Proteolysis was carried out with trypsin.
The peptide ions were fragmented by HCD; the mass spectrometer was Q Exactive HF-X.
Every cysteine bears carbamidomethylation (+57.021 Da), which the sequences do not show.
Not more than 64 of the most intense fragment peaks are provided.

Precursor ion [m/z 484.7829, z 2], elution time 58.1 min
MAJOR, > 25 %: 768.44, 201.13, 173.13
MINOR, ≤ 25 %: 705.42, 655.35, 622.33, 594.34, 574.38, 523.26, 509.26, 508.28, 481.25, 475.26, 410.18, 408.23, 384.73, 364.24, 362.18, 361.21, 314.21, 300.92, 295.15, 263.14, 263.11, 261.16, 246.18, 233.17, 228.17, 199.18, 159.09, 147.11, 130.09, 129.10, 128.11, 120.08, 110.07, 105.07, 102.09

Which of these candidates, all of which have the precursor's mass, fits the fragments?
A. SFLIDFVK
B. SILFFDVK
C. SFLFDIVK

Which one? B, SILFFDVK. Matching b and y ions: 3 for A, 8 for B and 2 for C.

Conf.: very high
What each peak is: 120.08 [F immonium]; 129.10 [y1-H2O]; 130.09 [y1-NH3]; 147.11 [y1]; 173.13 [a2]; 201.13 [b2]; 228.17 [y2-H2O]; 233.17 [internal-LF-CO]; 246.18 [y2]; 261.16 [internal-LF]; 263.11 [internal-FD]; 295.15 [internal-FF]; 314.21 [b3]; 361.21 [y3]; 362.18 [internal-FDV]; 384.73 [y6^2]; 408.23 [internal-LFF]; 410.18 [internal-FFD]; 508.28 [y4]; 523.26 [internal-LFFD]; 655.35 [y5]; 768.44 [y6]